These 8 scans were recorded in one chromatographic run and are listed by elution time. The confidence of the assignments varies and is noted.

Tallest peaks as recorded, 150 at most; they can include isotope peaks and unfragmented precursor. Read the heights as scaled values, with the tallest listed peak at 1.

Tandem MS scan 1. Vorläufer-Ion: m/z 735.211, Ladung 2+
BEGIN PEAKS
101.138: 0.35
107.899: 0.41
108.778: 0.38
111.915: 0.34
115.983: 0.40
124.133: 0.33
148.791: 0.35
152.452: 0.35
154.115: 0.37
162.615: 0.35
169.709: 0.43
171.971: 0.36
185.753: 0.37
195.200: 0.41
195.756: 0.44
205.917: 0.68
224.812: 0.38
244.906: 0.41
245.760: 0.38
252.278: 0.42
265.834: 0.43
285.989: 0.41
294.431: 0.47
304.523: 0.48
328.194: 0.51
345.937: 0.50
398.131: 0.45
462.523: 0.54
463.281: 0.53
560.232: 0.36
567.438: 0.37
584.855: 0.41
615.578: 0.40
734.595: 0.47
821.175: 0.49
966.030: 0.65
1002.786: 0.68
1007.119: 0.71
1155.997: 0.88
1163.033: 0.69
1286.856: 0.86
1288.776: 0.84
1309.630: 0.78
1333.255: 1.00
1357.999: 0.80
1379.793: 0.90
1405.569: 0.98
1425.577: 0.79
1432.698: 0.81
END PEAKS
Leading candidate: no confident match

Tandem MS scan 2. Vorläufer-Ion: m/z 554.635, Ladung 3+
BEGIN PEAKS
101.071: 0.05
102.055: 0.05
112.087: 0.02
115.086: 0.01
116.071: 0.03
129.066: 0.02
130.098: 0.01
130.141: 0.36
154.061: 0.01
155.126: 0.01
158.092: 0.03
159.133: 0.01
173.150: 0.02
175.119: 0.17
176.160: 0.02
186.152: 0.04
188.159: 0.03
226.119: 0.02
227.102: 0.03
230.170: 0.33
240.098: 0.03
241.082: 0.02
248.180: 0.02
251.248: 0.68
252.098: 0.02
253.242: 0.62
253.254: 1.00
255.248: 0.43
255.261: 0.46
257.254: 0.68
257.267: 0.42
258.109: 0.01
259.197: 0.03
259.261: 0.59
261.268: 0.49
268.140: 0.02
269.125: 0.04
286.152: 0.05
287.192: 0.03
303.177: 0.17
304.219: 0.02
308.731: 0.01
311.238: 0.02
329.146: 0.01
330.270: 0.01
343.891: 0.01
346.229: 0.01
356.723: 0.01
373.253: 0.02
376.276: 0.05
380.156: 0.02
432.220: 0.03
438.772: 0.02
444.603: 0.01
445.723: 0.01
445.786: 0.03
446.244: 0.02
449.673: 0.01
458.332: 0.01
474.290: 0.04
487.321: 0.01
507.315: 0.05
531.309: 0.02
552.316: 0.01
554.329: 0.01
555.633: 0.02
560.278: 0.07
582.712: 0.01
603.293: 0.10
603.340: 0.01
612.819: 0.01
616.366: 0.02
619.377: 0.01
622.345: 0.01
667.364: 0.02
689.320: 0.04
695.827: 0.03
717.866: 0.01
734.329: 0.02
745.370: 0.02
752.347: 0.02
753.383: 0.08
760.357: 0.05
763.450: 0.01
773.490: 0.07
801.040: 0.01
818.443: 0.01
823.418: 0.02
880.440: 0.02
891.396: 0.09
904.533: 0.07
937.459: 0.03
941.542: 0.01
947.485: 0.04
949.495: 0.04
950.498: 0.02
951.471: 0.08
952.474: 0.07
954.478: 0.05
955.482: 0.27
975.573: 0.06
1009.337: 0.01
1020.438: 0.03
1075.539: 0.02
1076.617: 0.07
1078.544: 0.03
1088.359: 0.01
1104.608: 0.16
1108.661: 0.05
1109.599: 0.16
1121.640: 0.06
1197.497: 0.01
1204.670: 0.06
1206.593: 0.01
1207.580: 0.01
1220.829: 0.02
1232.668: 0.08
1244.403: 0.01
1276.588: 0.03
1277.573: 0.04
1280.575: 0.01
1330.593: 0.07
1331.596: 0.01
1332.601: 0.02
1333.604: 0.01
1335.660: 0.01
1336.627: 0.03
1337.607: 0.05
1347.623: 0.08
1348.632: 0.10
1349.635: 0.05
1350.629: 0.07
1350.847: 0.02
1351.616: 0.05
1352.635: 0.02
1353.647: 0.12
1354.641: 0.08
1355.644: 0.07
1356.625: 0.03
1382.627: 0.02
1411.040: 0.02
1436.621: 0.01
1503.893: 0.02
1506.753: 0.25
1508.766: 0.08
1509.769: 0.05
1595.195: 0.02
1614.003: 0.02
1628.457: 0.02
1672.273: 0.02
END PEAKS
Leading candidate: not identified
A peptide near this m/z would explain some peaks: (+229.16)-GK(+229.16)EMAEQEQR, 3+, precursor 555.30. Ions: 175.119 = y1 | 303.177 = y2 | 432.220 = y3 | 560.278 = y4 | 689.320 = y5 | 760.357 = y6 | 773.490 = b3 | 891.396 = y7 | 904.533 = b4 | 975.573 = b5 | 1020.438 = y8 | 1104.608 = b6 | 1232.668 = b7

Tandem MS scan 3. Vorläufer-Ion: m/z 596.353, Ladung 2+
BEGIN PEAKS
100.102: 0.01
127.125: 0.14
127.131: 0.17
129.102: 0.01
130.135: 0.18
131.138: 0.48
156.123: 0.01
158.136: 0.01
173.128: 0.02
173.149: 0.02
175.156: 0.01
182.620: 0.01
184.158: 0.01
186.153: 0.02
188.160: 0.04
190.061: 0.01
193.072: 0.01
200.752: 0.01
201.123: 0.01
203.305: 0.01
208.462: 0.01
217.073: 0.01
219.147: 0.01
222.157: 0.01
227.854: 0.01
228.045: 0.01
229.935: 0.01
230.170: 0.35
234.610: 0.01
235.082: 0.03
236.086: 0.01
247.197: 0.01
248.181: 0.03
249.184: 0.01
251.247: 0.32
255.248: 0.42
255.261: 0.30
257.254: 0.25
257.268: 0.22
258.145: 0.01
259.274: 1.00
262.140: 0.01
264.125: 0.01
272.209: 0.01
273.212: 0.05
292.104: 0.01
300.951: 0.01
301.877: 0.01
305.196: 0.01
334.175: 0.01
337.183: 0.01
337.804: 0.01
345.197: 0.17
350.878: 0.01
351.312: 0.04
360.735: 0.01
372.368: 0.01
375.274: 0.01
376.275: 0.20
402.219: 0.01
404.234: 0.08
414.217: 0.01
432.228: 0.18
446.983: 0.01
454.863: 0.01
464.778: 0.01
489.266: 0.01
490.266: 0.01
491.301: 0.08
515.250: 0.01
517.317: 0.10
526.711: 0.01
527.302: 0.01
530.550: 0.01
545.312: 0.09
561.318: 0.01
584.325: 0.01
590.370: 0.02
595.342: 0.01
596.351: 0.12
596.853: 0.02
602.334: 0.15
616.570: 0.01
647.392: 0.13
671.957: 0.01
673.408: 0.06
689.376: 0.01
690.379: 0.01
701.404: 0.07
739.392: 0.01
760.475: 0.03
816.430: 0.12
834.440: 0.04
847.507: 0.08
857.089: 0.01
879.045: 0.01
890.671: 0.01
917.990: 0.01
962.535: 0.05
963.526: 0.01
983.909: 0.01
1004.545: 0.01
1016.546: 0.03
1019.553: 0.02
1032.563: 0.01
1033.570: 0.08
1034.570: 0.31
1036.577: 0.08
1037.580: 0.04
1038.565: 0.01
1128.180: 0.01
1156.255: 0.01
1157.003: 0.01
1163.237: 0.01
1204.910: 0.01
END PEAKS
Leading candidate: (+229.16)-DSIGVDK(+229.16) - fairly high, 90%
Theoretical neutral mass: 1190.6912 Da
Protein match: Uncharacterized protein (MGAL_10B083541, A0A8B6H0J3)
Protein's organism: Mytilus galloprovincialis
Marked peaks: 127.125 = reporter ion | 127.131 = reporter ion | 130.135 = reporter ion | 131.138 = reporter ion | 230.170 = intact tag | 258.145 = internal-SIG | 345.197 = b1 | 376.275 = y1 | 404.234 = a2 | 414.217 = b2-18 | 432.228 = b2 | 491.301 = y2 | 517.317 = a3 | 527.302 = b3-18 | 545.312 = b3 | 584.325 = b4-18 | 590.370 = y3 | 596.351 = p(2+) | 596.853 = p(2+) M+1 | 602.334 = b4 | 647.392 = y4 | 673.408 = a5 | 701.404 = b5 | 760.475 = y5 | 816.430 = b6 | 847.507 = y6

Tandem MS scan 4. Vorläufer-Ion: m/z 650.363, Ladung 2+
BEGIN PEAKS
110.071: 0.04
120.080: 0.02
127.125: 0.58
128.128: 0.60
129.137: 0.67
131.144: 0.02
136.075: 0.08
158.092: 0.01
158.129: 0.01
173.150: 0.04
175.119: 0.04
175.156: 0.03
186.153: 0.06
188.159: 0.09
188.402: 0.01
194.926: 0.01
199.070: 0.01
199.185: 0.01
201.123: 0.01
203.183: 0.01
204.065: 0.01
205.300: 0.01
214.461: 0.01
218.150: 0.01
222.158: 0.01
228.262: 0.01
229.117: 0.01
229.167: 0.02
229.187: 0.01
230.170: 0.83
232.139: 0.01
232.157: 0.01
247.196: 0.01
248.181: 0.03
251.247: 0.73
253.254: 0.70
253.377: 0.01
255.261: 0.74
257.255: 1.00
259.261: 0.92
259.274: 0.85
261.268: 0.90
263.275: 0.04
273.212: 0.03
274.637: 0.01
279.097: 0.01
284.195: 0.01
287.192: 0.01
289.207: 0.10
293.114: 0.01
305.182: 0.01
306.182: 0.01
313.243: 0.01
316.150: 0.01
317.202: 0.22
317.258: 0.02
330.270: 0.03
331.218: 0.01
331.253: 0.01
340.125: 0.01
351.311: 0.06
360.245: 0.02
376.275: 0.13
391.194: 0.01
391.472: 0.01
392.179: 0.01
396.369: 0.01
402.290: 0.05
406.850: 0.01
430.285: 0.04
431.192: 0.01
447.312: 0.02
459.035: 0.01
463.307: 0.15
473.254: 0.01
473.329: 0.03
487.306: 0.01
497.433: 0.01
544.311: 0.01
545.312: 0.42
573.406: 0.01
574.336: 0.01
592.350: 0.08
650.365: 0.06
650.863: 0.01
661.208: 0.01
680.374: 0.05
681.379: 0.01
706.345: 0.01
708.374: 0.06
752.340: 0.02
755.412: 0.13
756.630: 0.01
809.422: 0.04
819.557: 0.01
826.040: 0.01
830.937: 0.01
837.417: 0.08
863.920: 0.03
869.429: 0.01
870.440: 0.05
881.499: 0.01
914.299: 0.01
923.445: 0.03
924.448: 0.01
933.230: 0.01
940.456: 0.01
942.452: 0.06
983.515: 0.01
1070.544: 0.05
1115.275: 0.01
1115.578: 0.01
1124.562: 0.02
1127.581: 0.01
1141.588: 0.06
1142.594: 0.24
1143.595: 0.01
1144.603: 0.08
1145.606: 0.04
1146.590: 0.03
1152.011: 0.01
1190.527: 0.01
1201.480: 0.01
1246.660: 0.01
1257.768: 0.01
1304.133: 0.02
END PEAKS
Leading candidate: (+229.16)-SLDYESK(+229.16) - fairly high, 85%
Theoretical neutral mass: 1298.7124 Da
Protein match: Cadherin EGF LAG seven-pass G-type receptor 1 (MGAL_10B058960, A0A8B6F1B6)
Protein's organism: Mytilus galloprovincialis
Marked peaks: 127.125 = reporter ion | 128.128 = reporter ion | 129.137 = reporter ion | 131.144 = reporter ion | 136.075 = imm. Y | 230.170 = intact tag | 289.207 = a1 | 317.202 = b1 | 376.275 = y1 | 402.290 = a2 | 430.285 = b2 | 463.307 = y2 | 545.312 = b3 | 574.336 = y3-18 | 592.350 = y3 | 650.365 = p(2+) | 650.863 = p(2+) M+1 | 708.374 = b4 | 755.412 = y4 | 809.422 = a5 | 837.417 = b5 | 870.440 = y5 | 983.515 = y6

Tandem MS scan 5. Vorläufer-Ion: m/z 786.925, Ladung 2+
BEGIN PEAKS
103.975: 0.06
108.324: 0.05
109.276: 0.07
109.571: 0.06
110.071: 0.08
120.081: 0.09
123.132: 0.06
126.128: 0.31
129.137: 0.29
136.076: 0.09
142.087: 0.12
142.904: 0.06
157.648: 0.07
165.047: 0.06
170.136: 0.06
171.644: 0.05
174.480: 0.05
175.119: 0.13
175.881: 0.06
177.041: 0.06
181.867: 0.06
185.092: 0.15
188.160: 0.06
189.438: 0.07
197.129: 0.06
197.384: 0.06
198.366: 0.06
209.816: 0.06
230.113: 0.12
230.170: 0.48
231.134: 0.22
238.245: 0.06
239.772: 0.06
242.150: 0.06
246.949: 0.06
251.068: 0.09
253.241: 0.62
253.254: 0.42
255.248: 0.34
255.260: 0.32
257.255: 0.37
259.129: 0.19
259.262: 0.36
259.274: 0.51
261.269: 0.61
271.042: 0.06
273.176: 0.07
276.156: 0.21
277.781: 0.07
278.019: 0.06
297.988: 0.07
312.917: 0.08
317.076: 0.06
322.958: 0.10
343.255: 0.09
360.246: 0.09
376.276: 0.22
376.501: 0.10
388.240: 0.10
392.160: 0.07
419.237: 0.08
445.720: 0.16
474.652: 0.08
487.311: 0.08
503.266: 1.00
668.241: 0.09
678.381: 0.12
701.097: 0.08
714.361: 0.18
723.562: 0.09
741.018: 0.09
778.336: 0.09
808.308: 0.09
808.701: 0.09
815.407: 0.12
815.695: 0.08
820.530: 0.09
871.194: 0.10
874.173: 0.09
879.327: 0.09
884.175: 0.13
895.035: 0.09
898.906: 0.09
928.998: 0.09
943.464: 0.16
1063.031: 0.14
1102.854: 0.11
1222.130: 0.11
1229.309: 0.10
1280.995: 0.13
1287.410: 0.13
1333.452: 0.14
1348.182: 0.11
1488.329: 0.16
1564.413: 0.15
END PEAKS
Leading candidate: none found

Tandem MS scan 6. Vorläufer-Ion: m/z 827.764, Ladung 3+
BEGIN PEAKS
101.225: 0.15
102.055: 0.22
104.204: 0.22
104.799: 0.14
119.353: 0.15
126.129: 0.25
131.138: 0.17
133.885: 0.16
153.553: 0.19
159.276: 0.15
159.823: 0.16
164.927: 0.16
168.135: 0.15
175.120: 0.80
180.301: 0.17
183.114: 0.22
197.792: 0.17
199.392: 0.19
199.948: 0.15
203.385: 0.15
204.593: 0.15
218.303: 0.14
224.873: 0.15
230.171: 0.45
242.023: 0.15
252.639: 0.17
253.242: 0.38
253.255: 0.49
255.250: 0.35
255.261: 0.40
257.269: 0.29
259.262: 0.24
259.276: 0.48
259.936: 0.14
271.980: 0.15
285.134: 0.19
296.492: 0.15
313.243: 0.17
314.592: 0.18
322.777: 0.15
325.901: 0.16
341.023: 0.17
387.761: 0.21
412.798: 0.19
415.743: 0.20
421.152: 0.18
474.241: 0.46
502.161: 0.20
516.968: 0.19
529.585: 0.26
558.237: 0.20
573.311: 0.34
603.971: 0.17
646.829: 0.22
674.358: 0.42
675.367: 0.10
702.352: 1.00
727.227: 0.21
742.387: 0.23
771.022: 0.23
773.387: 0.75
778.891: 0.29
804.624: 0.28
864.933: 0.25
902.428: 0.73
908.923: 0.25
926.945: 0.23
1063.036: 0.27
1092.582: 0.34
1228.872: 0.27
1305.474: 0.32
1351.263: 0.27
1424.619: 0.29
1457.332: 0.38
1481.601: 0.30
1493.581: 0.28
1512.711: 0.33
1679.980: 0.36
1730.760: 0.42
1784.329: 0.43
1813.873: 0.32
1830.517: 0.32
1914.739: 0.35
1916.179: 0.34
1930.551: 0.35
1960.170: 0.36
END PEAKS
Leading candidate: (+229.16)-DEVEAEATSVTFTLADEIRR - medium, 80%
Marked peaks: 102.055 = imm. E | 126.129 = reporter ion | 131.138 = reporter ion | 175.120 = y1 | 230.171 = intact tag | 474.241 = b2 | 573.311 = b3 | 674.358 = a4 | 675.367 = a4 M+1 | 702.352 = b4 | 742.387 = y6-17 | 773.387 = b5 | 902.428 = b6

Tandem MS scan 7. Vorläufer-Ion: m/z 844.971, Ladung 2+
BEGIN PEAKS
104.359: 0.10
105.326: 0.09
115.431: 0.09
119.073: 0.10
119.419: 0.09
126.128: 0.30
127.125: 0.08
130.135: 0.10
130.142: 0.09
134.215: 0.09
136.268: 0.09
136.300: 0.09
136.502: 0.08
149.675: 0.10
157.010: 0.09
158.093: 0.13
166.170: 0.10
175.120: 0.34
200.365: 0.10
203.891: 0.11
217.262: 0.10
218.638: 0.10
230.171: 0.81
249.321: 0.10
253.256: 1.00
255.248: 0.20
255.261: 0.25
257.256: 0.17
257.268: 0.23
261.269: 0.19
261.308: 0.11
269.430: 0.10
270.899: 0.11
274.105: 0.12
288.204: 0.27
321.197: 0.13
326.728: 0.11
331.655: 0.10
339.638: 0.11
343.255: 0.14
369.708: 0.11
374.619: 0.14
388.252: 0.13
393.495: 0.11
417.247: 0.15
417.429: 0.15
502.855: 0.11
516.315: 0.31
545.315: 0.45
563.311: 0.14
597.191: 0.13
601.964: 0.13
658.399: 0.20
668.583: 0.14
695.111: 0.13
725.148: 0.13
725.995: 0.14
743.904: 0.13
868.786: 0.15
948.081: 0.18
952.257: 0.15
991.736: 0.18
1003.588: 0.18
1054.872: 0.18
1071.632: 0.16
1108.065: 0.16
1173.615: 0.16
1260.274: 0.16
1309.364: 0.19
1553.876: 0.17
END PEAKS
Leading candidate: (+229.16)-LSDLLESADVELR - medium, 80%
Marked peaks: 126.128 = reporter ion | 127.125 = reporter ion | 130.135 = reporter ion | 130.142 = reporter ion | 158.093 = y1-17 | 175.120 = y1 | 230.171 = intact tag | 288.204 = y2 | 343.255 = b1 | 417.247 = y3 | 516.315 = y4 | 545.315 = b3 | 658.399 = b4 | 1173.615 = b9

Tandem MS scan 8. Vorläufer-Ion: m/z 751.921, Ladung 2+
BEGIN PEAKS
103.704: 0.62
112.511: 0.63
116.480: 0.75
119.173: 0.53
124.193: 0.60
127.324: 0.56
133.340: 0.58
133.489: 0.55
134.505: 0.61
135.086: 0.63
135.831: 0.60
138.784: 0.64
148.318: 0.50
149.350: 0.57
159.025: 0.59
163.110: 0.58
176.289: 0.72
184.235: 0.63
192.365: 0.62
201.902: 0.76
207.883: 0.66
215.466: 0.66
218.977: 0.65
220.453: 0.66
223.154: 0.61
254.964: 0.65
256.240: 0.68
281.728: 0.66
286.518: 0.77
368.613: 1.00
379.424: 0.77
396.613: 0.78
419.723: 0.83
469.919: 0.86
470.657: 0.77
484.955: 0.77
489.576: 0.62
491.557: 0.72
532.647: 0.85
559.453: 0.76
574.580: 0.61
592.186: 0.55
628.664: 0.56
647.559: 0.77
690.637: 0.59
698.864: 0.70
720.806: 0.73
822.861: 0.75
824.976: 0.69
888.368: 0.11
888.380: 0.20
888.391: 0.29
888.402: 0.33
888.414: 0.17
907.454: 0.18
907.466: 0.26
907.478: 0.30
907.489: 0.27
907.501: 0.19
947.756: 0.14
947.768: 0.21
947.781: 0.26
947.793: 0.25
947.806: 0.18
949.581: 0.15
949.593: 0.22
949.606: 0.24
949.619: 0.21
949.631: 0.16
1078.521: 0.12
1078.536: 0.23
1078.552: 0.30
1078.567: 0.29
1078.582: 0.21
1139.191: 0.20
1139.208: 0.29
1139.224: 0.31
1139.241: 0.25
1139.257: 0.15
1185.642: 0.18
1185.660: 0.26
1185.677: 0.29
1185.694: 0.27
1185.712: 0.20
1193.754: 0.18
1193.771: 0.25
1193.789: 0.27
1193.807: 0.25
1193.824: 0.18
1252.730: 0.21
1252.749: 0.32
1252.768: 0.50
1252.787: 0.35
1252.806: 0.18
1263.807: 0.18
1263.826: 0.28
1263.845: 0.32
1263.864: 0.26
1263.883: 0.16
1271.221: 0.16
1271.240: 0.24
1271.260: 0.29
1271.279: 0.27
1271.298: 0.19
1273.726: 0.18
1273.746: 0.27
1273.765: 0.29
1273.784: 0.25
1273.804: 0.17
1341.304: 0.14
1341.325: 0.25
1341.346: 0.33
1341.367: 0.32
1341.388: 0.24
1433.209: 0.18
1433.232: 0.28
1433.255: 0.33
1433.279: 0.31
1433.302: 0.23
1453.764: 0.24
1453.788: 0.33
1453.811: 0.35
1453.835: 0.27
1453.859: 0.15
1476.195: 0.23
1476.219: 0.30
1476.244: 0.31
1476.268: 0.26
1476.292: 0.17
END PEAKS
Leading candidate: not identified

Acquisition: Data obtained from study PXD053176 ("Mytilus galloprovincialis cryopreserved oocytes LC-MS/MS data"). The origin of the sample is Mytilus galloprovincialis. The sample: material: oocytes; multiplexed conditions: seawater control, DMSO 1.5 M, ethylene glycol 1.5 M, each cryoprotectant with flash freezing or monitored slow freezing; fraction: 3. The protein sample was treated with trypsin for digestion. MS used: LTQ Orbitrap Elite.